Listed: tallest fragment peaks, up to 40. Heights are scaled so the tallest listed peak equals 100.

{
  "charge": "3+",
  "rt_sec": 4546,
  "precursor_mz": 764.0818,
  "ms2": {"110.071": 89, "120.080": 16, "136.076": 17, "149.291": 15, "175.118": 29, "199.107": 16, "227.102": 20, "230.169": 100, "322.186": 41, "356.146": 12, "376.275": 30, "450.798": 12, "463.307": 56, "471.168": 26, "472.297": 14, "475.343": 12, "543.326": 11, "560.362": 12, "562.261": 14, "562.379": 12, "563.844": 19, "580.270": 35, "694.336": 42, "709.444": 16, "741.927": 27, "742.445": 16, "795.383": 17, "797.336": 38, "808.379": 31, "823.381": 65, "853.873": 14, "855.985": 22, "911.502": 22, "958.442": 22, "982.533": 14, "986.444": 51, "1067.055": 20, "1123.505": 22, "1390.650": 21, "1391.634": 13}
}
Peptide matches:
1. [+229.1629]-LEAK[+229.1629]PELQDLDEEFR, probability 99%
PTMs: a TMT 6/10/11-plex tag on the N-terminus and a TMT 6/10/11-plex tag on K4 | Theoretical neutral mass: 2289.2258 Da | Mass error: -1.0 ppm | Explained intensity: 38% | Source protein: WASH complex subunit 5 (Washc5, Q8C2E7) | Position in protein: 71-85 | Neutral mass: 2289.224 Da
Annotated peaks: immonium F = 120.08 | y1 = 175.12 | tag ion = 230.17 | y2 = 322.19 | b4²⁺ = 450.80 | b2 = 472.30 | b3 = 543.33 | y4-H2O = 562.26 | b6²⁺ = 563.84 | y4 = 580.27 | b9²⁺ = 741.93 | y6 = 808.38 | b11²⁺ = 855.99 | b12-H2O²⁺ = 911.50 | y11 = 1390.65

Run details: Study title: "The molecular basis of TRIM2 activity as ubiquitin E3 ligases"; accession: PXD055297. The study's record names Homo sapiens and Mus musculus. The sample: method: TMT isobaric labelling, high pH reversed-phase fractionation, nanoLC-MS/MS DDA; fraction: fraction 10. The proteins were cleaved with trypsin. Fragmentation: HCD.